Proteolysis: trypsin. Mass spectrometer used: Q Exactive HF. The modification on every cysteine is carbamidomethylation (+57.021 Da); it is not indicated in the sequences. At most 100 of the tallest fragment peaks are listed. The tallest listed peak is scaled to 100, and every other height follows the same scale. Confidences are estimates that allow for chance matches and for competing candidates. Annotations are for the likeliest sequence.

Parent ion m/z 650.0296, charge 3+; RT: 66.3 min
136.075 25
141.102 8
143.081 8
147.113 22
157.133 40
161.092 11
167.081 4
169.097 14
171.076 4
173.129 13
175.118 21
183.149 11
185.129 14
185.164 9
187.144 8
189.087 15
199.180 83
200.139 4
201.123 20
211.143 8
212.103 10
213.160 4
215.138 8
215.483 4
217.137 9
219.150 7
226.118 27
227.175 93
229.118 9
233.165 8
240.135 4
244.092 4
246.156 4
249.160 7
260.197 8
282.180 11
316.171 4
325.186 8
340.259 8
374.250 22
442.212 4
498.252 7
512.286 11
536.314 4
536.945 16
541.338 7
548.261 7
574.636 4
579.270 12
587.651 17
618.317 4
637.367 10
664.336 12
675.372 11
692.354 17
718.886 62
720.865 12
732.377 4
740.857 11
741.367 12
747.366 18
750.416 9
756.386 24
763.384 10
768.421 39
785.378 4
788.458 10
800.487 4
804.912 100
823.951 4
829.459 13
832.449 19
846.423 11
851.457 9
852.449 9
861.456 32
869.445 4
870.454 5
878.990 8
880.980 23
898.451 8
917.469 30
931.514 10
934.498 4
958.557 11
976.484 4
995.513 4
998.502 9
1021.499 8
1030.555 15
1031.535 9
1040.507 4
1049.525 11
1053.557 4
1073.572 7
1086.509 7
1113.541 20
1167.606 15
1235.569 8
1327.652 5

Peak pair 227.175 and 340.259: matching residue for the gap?
The difference is 113.084, which corresponds to leucine or isoleucine (L/I), residue mass 113.084.

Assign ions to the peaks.
147.113 y1
374.250 y3
618.317 y5
747.366 y6
846.423 y7
917.469 y8
1030.555 y9
1167.606 y10
1327.652 y11
720.865 y12²⁺
756.386 y13²⁺
804.912 y14²⁺
536.945 y14³⁺
861.456 y15²⁺
574.636 y15³⁺
227.175 b2
340.259 b3
852.449 y15-H2O²⁺
199.180 a2
282.180 int. LPA
442.212 int. PALC
579.270 int. PALCH
692.354 int. PALCHL

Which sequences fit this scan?
* LLLPALCHLAVEEDARK, probability 99%